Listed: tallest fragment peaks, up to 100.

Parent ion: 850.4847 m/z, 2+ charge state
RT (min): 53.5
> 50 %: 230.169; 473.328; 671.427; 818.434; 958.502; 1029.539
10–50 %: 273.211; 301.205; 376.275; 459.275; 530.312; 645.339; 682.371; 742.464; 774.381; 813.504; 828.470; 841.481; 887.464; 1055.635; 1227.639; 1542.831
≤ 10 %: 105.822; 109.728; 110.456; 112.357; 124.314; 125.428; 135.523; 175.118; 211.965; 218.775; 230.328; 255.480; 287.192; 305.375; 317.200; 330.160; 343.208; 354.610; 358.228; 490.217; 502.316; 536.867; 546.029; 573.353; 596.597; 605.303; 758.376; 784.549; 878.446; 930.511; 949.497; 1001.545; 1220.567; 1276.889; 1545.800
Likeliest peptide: [TMT6plex]-AGTAN[Deamidated]ELAAPTPK[TMT6plex], probability 99%
Mods: a TMT 6/10/11-plex tag on the N-terminus, deamidation on N5 and a TMT 6/10/11-plex tag on K13
Elemental formula: C69[13C]8H128N16[15N]2O24
Precursor error: -0.6 ppm
Share of listed intensity explained: 70%
Bond coverage: 11 of 12
Taxon: Felis catus
Residues whose order the peaks leave open: P10-T11
Assignments: 473.328 (y2); 671.427 (y4); 958.502 (b8); 1029.539 (b9); 230.169 (intact tag); 645.339 (b5); 774.381 (b6); 887.464 (b7); 742.464 (y5); 813.504 (y6); 459.275 (b3); 376.275 (y1); 841.481 (parent-18(2+)); 1055.635 (y8); 530.312 (b4); 273.211 (a1); 1227.639 (b11); 301.205 (b1); 1001.545 (a9); 358.228 (b2); 930.511 (a8); 502.316 (a4)

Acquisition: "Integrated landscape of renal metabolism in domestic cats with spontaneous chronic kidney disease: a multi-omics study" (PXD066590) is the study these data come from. Derived from Felis catus. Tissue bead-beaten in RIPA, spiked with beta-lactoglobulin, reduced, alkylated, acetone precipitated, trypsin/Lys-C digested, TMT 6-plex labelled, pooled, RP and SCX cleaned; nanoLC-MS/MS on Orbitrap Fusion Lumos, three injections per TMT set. The sample: material: kidney cortex. Protease: trypsin. Acquisition was done on Orbitrap Fusion Lumos.